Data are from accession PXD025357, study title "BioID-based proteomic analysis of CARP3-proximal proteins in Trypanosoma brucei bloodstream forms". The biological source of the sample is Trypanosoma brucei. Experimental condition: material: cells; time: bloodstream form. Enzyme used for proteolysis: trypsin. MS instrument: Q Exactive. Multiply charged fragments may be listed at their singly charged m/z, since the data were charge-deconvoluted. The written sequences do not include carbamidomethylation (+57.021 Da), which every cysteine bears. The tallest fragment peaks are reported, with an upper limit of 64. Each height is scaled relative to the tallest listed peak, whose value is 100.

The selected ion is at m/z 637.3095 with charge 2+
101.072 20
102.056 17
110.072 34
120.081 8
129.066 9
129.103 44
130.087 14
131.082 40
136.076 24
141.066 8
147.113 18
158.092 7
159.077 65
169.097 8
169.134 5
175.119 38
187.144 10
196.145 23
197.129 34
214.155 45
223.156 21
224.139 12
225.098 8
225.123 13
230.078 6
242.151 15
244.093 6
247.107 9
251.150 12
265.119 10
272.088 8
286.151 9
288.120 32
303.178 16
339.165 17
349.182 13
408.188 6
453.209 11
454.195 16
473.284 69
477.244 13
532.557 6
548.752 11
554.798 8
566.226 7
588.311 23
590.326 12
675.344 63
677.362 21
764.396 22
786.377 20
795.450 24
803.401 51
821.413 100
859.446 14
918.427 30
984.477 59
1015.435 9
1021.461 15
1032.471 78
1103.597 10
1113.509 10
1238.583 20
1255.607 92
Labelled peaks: 101.072 (a1) | 158.092 (y1-NH3) | 175.119 (y1) | 214.155 (a2) | 224.139 (b2-H2O) | 225.123 (b2-NH3) | 242.151 (b2) | 286.151 (y2-NH3) | 303.178 (y2) | 339.165 (b3-NH3) | 453.209 (b4-H2O) | 454.195 (b4-NH3) | 473.284 (y4) | 588.311 (y5) | 675.344 (y6) | 786.377 (y7-NH3) | 803.401 (y7) | 918.427 (y8) | 1032.471 (y9)
Sequences that fit: {"QLNDQSDGLQR": "confident"}
PTMs: none
Formula: C50H84N18O21
Monoisotopic mass: 1272.6058 Da
Explained intensity: 37%
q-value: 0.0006
Protein's organism: Trypanosoma brucei
Residues whose order the peaks leave open: Q1-L2, G8-L9